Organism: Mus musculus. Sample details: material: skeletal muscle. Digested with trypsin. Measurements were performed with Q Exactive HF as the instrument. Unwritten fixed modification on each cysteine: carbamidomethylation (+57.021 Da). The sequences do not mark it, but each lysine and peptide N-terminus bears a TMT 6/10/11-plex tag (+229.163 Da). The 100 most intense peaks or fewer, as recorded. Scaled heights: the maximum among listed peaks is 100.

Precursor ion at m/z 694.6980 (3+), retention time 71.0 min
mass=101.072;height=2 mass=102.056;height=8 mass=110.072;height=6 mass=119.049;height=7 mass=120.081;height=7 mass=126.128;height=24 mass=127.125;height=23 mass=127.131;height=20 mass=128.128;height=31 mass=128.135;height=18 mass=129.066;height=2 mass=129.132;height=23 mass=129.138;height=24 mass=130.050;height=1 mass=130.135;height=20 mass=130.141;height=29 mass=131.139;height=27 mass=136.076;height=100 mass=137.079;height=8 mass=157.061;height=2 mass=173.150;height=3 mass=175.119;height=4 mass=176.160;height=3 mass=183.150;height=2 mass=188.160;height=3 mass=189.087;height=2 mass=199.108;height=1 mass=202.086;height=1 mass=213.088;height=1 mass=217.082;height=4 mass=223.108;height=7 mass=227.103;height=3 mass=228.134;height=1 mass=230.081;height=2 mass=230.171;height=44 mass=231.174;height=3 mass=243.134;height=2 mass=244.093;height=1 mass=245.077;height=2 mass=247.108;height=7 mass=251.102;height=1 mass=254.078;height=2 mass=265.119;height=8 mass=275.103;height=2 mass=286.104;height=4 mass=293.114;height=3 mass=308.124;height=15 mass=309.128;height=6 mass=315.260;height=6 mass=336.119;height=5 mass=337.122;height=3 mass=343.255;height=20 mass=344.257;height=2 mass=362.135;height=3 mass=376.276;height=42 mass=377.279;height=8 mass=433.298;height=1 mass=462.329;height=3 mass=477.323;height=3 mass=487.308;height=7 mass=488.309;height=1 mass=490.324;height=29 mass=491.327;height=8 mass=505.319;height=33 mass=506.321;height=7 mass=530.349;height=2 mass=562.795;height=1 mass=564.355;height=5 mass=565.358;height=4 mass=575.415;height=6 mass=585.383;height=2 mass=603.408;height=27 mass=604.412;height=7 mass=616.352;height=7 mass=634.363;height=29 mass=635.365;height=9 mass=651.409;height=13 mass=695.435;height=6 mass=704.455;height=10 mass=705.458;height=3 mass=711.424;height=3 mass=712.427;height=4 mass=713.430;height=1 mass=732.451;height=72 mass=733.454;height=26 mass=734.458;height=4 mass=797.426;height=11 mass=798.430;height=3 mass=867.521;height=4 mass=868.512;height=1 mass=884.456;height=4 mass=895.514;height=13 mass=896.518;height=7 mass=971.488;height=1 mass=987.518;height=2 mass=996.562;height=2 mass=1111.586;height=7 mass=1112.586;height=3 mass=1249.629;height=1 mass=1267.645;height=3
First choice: LFLEYTDSSYEEK (confident, 99%)
PTMs: only the fixed ones
Theoretical neutral mass: 2081.0610 Da
Precursor error: +5.3 ppm
Explained intensity: 86%
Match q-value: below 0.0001
Taxon: Mus musculus
Precursor neutral mass: 2081.072 Da
Peak annotations: 376.276 [y_1+]; 505.319 [y_2+]; 634.363 [y_3+]; 797.426 [y_4+]; 884.456 [y_5+]; 971.488 [y_6+]; 343.255 [b_1+]; 490.324 [b_2+]; 603.408 [b_3+]; 732.451 [b_4+]; 895.514 [b_5+]; 996.562 [b_6+]; 1111.586 [b_7+]; 487.308 [y_2-H2O+]; 616.352 [y_3-H2O+]; 1267.645 [b_9-H2O+]; 315.260 [a_1+]; 462.329 [a_2+]; 575.415 [a_3+]; 704.455 [a_4+]; 867.521 [a_5+]; 189.087 [int TD-CO]; 217.082 [int TD]; 223.108 [int SY-CO]; 243.134 [int LE]; 247.108 [int YT-H2O]; 251.102 [int SY]; 265.119 [int YT]; 275.103 [int EY-H2O]; 293.114 [int EY]; 102.056 [E immonium]; 120.081 [F immonium]; 136.076 [Y immonium]; 230.171 [intact tag]; 126.128 [reporter ion]; 127.125 [reporter ion]; 127.131 [reporter ion]; 128.128 [reporter ion]; 128.135 [reporter ion]; 129.132 [reporter ion]; 129.138 [reporter ion]; 130.135 [reporter ion]; 130.141 [reporter ion]; 131.139 [reporter ion]; 137.079 [Y immonium iso1]; 231.174 [intact tag iso1]; 344.257 [b_1+ iso1]; 377.279 [y_1+ iso1]; 488.309 [y_2-H2O+ iso1]; 491.327 [b_2+ iso1]; 506.321 [y_2+ iso1]; 604.412 [b_3+ iso1]; 635.365 [y_3+ iso1]; 705.458 [a_4+ iso1]; 733.454 [b_4+ iso1]; 734.458 [b_4+ iso2]; 798.430 [y_4+ iso1]; 896.518 [b_5+ iso1]; 1112.586 [b_7+ iso1]